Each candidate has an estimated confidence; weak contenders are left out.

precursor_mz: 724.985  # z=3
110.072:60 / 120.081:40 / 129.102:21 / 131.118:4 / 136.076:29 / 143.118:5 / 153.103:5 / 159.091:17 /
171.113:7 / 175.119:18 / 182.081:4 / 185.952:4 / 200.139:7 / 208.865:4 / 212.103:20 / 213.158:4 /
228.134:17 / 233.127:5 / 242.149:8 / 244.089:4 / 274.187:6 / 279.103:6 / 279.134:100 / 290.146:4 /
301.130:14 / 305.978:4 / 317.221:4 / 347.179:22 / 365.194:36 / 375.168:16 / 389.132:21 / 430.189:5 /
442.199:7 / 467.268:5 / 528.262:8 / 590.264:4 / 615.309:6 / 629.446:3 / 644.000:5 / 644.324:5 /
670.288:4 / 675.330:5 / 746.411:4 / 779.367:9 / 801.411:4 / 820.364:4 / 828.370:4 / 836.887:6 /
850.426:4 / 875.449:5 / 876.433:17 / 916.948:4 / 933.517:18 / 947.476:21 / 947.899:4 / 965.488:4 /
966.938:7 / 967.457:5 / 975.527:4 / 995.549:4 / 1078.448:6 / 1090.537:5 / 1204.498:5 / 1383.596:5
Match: NLHYFNSDSFASHPNYPY [0.99]
Formula: C101H129N25O30 | Calculated monoisotopic mass: 2171.9337 Da | Organism: Homo sapiens | Observed mass: 2171.933 Da | Peptide ends: one end was not made by the enzyme | Order not shown by the fragments: N1-L2, N6-S9, F10-S12, H13-N15
Fragment annotation: [(279.13, "y2"), (110.07, "Imm-H"), (120.08, "Imm-F"), (365.19, "b3"), (136.08, "Imm-Y"), (347.18, "b3-H2O"), (212.10, "int. PN"), (228.13, "b2"), (375.17, "int. PNY"), (301.13, "int. HY"), (528.26, "b4"), (442.20, "y3"), (200.14, "a2"), (1078.45, "b9"), (675.33, "b5"), (430.19, "b7-NH3²⁺"), (1383.60, "b12"), (182.08, "y1"), (947.90, "b16²⁺")]

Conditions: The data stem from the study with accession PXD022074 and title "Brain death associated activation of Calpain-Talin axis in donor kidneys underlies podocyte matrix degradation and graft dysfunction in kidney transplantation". This sample is of Homo sapiens origin. Recorded for this sample: run type: fraction series; material: kidney cortex biopsy, pooled; fraction: gel slice 16. Digestion of the proteins employed trypsin. Mass spectrometer: Q Exactive HF.